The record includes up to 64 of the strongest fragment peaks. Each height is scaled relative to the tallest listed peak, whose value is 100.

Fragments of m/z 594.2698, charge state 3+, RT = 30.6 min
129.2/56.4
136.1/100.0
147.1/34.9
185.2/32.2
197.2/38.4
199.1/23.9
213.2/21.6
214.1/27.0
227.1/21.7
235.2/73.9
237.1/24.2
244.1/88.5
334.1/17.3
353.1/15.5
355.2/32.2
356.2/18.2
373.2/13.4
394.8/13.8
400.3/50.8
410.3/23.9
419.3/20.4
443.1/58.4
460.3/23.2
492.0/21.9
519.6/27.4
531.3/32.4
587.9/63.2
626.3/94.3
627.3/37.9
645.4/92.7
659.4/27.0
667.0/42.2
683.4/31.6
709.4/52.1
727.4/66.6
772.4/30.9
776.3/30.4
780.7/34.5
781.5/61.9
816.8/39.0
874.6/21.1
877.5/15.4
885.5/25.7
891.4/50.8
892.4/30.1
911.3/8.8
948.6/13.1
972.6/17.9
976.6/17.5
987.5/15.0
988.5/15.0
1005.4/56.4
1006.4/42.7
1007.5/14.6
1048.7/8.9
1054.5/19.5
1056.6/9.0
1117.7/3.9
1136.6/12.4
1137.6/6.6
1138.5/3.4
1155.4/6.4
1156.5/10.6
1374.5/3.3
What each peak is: 147.1 = y1 +K | 244.1 = y2 +P | 373.2 = y3 +E | 460.3 = y4 +S | 531.3 = y5 +A | 645.4 = y6 +N | 776.3 = y7 +M | 891.4 = y8 +D | 1054.5 = y9 +Y | 1155.4 = y10 +T | 214.1 = b2 +RG | 400.3 = b3 +W | 626.3 = b5 +PE | 727.4 = b6 +T | 1005.4 = b8 +YD | 1136.6 = b9 +M | 227.1 = y2-NH3 | 709.4 = b6-H2O | 987.5 = b8-H2O | 129.2 = a1 | 136.1 = immonium Y | 627.3 = b5 isotope | 892.4 = y8 isotope | 1006.4 = b8 isotope | 1137.6 = b9 isotope
Hits: {"RGWPETYDMNASEPK": "99%"}
Chemical formula: C77H113N21O26S; Calculated monoisotopic mass: 1779.7886 Da; Precursor error: -0.6 ppm; Matched intensity: 52%; Backbone bonds with an ion: 12 of 14; Measured neutral mass: 1779.788 Da

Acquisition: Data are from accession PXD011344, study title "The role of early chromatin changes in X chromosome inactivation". Species sampled: Mus musculus. Sample conditions: strain: TX1072 female embryonic stem cell line or derived clone; material: embryonic stem cell nuclear extract; extract: anti-FLAG immunoprecipitation, on-bead digest. Proteins were proteolysed with trypsin. Peptides were fragmented with HCD and the spectra were recorded on Orbitrap Fusion. Low-resolution MS/MS; allow 0.5 m/z on fragment masses.